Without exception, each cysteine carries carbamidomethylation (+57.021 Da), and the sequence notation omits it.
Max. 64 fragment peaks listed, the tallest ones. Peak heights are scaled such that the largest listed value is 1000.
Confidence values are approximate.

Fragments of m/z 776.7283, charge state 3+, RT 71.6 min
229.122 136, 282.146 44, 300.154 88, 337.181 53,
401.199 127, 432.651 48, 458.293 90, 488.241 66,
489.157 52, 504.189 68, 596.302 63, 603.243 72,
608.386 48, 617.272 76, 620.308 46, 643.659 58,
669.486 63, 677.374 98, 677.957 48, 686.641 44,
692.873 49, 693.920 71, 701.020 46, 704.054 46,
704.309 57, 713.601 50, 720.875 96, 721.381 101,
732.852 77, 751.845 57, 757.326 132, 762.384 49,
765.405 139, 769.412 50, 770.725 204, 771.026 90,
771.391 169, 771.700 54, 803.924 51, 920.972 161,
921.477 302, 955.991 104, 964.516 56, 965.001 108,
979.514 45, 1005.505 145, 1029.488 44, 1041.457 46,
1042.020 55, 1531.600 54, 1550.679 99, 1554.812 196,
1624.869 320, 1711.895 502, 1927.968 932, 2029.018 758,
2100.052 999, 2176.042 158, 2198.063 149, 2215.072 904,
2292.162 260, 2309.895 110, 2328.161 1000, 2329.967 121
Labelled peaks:
458.293: y4
765.405: y7 +SGY
979.514: y9 +DV
720.875: y13++
1624.869: y15 +AL
1711.895: y16 +S
920.972: y17++ +E
1927.968: y18 +S
2029.018: y19 +T
2100.052: y20 +A
2215.072: y21 +D
229.122: b2 +ID
300.154: b3 +A
401.199: b4 +T
488.241: b5 +S
617.272: b6 +E
704.309: b7 +S
732.852: b14++
803.924: y15-H2O++
955.991: y18-NH3++
1042.020: y20-NH3++
2198.063: y21-NH3
282.146: b3-H2O
757.326: b8-H2O
770.725: precursor-H2O+++
2328.161: precursor
721.381: y13++ 13C
921.477: y17++ 13C
Likeliest peptide: IDATSESALASRFDVSGYPTIK
P(correct): 99%
Also possible: none
Precursor mass error: -0.6 ppm
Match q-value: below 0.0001
Taxon: Bos taurus
Measured neutral mass: 2327.163 Da
Order not shown by the fragments: A8-L9, A10-F13, S16-Y18, P19-K22

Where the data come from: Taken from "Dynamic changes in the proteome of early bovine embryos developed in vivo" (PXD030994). Taxonomy: Bos taurus. Protease: trypsin. Which instrument? timsTOF Pro.